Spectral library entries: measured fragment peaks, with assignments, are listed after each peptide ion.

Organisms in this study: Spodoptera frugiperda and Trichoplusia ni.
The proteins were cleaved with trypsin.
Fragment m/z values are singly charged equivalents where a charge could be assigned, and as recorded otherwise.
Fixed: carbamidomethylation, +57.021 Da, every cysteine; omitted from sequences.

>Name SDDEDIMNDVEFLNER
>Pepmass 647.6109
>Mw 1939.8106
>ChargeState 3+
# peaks
120.0808 149 = immonium F
122.6431 24
135.2958 27
138.3103 33
138.9768 25
139.2541 26
157.0599 45
175.0725 40 = a2
175.1189 131 = y1
178.2378 131
184.0727 32
185.5628 31
187.1080 41
201.1229 46
203.0657 47 = b2
215.7344 37
230.0767 58 = internal ND
245.0762 62 = internal DE
279.5894 40
318.0956 69 = b3
360.1064 180 = internal DDE
418.2104 222
474.2026 47 = internal DIMN
475.1299 40 = internal DDED
531.2892 241 = y4
562.1641 210 = b5
670.5513 38
675.2555 111
678.3572 588 = y5
691.3463 39
773.9777 40
789.3922 60 = y6-H2O
807.4006 999 = y6
906.4704 55 = y7
907.4990 42
1109.5546 47
1135.5386 77 = y9
ID confidence: confident, 99%

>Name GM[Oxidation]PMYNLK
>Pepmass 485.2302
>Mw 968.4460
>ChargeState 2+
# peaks
124.0396 565
129.1025 244 = y1-H2O
136.0757 32 = immonium Y
141.0655 25 = b2-CH4SO
143.0814 25
147.1121 73 = y1
175.1191 97
178.2383 31
186.0878 132
188.0376 250
201.1049 25
205.0638 105 = b2
226.1181 28
229.0995 56
278.1151 28
374.2411 73 = y3
385.2024 82
385.6965 29
392.1664 26 = internal PMY
398.2852 65
426.2833 129
453.2275 28 = precursor-CH4SO²⁺
506.2062 104 = internal PMYN
511.3723 196
537.3040 125 = y4
539.3660 243
556.3915 131
561.2985 318
591.2948 59
619.2899 93 = internal PMYNL
650.4368 54
667.4615 417
668.3409 77 = y5
672.3358 68
689.3607 276
712.4274 99
765.3977 999 = y6
783.4628 144
786.4105 804
854.4848 65
ID confidence: confident, 99%

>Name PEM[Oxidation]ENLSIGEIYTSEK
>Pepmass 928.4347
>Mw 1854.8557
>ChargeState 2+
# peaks
147.1133 122 = y1
199.1081 170 = a2
227.1028 296 = b2
277.0860 119 = internal EM[Oxidation]
300.1554 81 = internal IGE
363.1880 261 = y3
374.1388 343 = b3
391.1264 96 = internal M[Oxidation]EN
446.2979 134
464.2360 381 = y4
503.1810 189 = b4
567.2765 108
572.2051 114
585.2876 89
600.2007 125 = b5-NH3
617.2238 217 = b5
627.3006 478 = y5
648.3618 160
666.3112 122 = b6-CH4SO
702.3129 104 = a6
730.3079 190 = b6
740.3843 226 = y6
799.3239 102 = b7-H2O
844.4803 846
869.4292 104 = y7
896.4312 92
926.4477 804 = y8
991.5474 334
1039.5330 406 = y9
1116.4937 101 = b10
1120.5909 200
1126.5635 999 = y10
1239.6469 309 = y11
1249.6317 165
1336.6649 89 = y12-NH3
1353.6963 265 = y12
1393.6788 81
1394.6949 82
1482.7385 209 = y13
1855.8723 275 = precursor
ID confidence: confident, 99%

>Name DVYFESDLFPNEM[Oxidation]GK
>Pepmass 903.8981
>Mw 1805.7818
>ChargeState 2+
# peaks
120.0810 53 = immonium F
136.0759 483 = immonium Y
141.8789 18
158.1861 19
169.8960 22
187.1080 237 = a2
202.2167 23
215.1038 228 = b2
216.1041 30
249.1247 38 = internal FE-CO
277.1169 46 = internal FE
283.1435 222 = internal YF-CO
311.1393 110 = internal YF
333.1452 50
341.1441 32 = internal PNE
351.1696 125 = y3
378.1672 246 = b3
479.1775 46 = internal FESD
480.2164 48 = y4
526.2491 25
530.2582 39 = y5-CH4SO
592.2569 27
594.2592 32 = y5
610.2885 30
627.3096 563 = y6-CH4SO
642.2393 35
673.2982 38 = y6-H2O
691.3071 999 = y6
720.2574 28
774.3810 181 = y7-CH4SO
838.3760 316 = y7
887.4725 28
951.4577 85 = y8
1003.4838 29
1066.4792 31 = y9
1089.5236 147 = y10-CH4SO
1153.5150 213 = y10
1219.5735 37
1282.5554 80 = y11
1429.6449 79 = y12
ID confidence: confident, 98%